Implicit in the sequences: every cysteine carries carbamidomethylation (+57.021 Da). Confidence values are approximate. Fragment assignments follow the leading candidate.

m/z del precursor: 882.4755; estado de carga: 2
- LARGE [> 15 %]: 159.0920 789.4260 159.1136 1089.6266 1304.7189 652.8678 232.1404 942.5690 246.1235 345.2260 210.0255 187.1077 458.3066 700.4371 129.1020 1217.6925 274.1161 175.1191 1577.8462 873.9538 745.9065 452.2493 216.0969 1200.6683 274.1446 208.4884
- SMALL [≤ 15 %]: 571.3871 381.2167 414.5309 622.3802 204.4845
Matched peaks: 159.09 = immonium W, 159.11 = a2, 175.12 = y1, 187.11 = b2, 216.10 = int. SQ, 232.14 = y2, 246.12 = int. SW-CO, 274.12 = int. SW, 274.14 = b3, 345.23 = y3, 458.31 = y4, 571.39 = y5, 652.87 = y11^2+, 700.44 = y6, 745.91 = y12^2+, 789.43 = y13^2+, 873.95 = precursor-NH3^2+, 942.57 = y8, 1089.63 = y9, 1200.67 = y10-NH3, 1217.69 = y10, 1304.72 = y11, 1577.85 = y13
Suggested sequence: SVSWSQFNKEILLGR
Assignment confidence: very strong
Mods: none
Elemental formula: C80H126N22O23
Monoisotopic mass: 1762.9366 Da
Explained intensity: 86%
Cleavages seen: 12 of 14
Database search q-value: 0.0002
Organism: Homo sapiens
Precursor neutral mass: 1762.936 Da

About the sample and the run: The sample analysed here came from Homo sapiens. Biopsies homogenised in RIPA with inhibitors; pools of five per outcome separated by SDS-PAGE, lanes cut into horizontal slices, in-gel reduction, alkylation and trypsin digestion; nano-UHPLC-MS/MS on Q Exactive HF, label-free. Conditions of this sample: run type: fraction series; material: kidney cortex biopsy, pooled; fraction: gel slice 08. The digesting enzyme was trypsin. These spectra were measured on Q Exactive HF.